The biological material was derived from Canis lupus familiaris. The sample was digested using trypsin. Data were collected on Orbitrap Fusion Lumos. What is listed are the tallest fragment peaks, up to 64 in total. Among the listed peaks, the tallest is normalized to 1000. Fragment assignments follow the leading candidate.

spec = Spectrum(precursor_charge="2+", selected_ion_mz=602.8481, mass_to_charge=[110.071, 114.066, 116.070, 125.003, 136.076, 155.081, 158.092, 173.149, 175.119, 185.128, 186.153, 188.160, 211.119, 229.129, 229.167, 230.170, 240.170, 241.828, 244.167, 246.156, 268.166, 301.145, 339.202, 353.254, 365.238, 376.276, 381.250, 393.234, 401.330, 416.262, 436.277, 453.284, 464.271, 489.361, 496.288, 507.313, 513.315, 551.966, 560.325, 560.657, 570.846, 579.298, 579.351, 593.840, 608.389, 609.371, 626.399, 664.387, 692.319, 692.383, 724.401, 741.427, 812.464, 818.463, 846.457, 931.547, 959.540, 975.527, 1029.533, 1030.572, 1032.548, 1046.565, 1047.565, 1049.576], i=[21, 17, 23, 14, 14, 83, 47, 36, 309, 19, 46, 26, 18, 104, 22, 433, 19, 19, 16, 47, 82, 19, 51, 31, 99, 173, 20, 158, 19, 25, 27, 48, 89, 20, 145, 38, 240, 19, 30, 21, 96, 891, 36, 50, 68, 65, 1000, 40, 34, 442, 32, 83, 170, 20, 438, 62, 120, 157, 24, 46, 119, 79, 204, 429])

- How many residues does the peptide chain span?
  Residue count: 9.

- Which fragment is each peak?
  175.12 = y1 +R, 246.16 = y2 +A, 416.26 = y4 +GI, 513.32 = y5 +P, 626.40 = y6 +L, 741.43 = y7 +D, 812.46 = y8 +A, 393.23 = b1 +[TMT6plex]-Y, 464.27 = b2 +A, 579.30 = b3 +D, 692.38 = b4 +L, 846.46 = b6 +PG, 959.54 = b7 +I, 1030.57 = b8 +A, 158.09 = y1-NH3, 229.13 = y2-NH3, 496.29 = y5-NH3, 609.37 = y6-NH3, 724.40 = y7-NH3, 365.24 = a1, 436.28 = a2, 664.39 = a4, 818.46 = a6, 931.55 = a7, 593.84 = p-H2O²⁺, 155.08 = PG internal, 185.13 = IA internal, 268.17 = LPG internal, 339.20 = PGIA internal, 381.25 = LPGI internal, 136.08 = imm(Y), 230.17 = tag ion

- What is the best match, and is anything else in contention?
  [TMT6plex]-YADLPGIAR, 99%

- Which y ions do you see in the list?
  y1, y2, y4, y5, y6, y7 and y8.

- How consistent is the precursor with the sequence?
  The calculated m/z equals 602.8480; accordingly, the error equals +0.2 ppm.